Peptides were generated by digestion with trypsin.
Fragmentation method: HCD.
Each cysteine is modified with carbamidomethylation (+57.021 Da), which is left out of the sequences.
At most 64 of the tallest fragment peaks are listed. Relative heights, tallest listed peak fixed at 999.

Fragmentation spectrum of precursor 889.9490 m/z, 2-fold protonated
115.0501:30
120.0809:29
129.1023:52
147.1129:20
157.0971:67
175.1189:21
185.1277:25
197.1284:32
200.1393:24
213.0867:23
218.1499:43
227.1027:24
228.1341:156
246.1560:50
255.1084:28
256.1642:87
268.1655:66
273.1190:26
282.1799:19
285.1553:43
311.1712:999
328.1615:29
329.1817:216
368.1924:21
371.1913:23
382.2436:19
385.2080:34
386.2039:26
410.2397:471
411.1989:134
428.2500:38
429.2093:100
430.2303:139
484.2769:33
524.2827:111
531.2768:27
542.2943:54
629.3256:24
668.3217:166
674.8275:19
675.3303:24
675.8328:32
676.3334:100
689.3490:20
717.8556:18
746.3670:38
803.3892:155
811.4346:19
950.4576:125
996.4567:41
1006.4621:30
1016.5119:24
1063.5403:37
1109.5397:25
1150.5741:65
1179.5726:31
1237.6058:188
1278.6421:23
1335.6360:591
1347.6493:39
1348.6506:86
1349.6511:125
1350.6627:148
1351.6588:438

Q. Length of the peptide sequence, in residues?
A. Number of residues: 18.

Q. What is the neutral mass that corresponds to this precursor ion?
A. A neutral mass of 1777.883 Da follows from (m/z − 1.00728) × 2.

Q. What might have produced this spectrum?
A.
#1 (+43.01)-LGNTISSLFGGGTTPDAK | near certain, 99%

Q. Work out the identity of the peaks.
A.
ion	m/z
int(NTI-H2O)	311.1712
int(NTI)	329.1817
y13	1237.6058
y9	803.3892
y4	430.2303
b4-H2O	411.1989
y10	950.4576
b5-H2O	524.2827
b4	429.2093
b1	157.0971
y12	1150.5741
b5	542.2943
a1	129.1023
y2	218.1499
y8	746.3670
y11	1063.5403
imm. F	120.0809
b3	328.1615
int(GNT-H2O)	255.1084
y5	531.2768
int(GNTI)	386.2039
int(GNT)	273.1190
y2-H2O	200.1393
b10-NH3	1016.5119
b6	629.3256
y1	147.1129
y7	689.3490
b8-H2O	811.4346
y15-NH3++	717.8556

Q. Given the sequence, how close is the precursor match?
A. Calculated m/z 889.9496 implies an error of -0.7 ppm.

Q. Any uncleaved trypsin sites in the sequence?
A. None.

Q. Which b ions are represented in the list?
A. b1, b3, b4, b5 and b6.

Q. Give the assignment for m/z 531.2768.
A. The peak at m/z 531.2768 is the ion y5, which here means the last 5 residues (TPDAK), charge 1+.